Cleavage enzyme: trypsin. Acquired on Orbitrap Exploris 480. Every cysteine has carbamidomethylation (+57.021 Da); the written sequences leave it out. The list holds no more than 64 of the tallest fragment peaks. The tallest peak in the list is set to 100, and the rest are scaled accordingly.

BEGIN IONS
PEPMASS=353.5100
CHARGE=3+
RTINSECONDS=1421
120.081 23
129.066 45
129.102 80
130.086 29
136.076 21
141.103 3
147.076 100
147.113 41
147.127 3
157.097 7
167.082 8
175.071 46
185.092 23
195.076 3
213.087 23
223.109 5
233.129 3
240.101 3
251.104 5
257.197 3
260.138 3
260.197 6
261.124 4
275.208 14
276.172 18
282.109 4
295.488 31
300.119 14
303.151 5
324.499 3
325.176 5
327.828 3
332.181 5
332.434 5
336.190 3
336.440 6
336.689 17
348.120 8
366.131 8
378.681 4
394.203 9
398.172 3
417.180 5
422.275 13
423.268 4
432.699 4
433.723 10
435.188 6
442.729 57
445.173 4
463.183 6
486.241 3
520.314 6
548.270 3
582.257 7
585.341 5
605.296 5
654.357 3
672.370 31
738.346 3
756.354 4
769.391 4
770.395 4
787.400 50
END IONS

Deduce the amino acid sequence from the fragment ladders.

Neutral precursor mass: 1057.508 Da, from m/z 353.5100 at charge 3+.

In the y series, reading runs from the C-terminus and begins at water plus a proton (19.018):
y1 147.113: +128.095 = K
y2 275.208: +128.095 = K
y3 422.275: +147.067 = F
y4 585.341: +163.066 = Y
y5 672.370: +87.029 = S
y6 787.400: +115.030 = D
Remainder from the last y ion to MH+: 271.12 = a gap consistent with D + R

What the steps support is [271.12]DSYFKK; they leave the rest open.

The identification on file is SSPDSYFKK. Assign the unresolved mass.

271.12: SSP, 271.117 by calculation
Total: 1057.508 Da calculated, 1057.508 Da from the precursor.

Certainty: 0.99
Peak labels: 147.076 is a2, 129.102 is y1-18, 442.729 is y7^2+, 787.400 is y6, 175.071 is b2, 147.113 is y1, 672.370 is y5, 295.488 is y7^3+, 130.086 is y1-17, 213.087 is internal PD, 185.092 is internal SP, 120.081 is F immonium, 136.076 is Y immonium, 276.172 is internal FK, 336.689 is y5^2+, 300.119 is internal SPD, 275.208 is y2, 422.275 is y3, 433.723 is y7-18^2+, 394.203 is y6^2+, 167.082 is internal SP-18, 366.131 is internal DSY, 348.120 is internal DSY-18, 157.097 is internal SP-28, 463.183 is internal PDSY, 585.341 is y4, 223.109 is internal SY-28, 251.104 is internal SY, 282.109 is internal SPD-18, 769.391 is y6-18, 257.197 is y2-18, 486.241 is y8^2+, 398.172 is internal SYF, 738.346 is internal PDSYFK, 324.499 is y8^3+, 654.357 is y5-18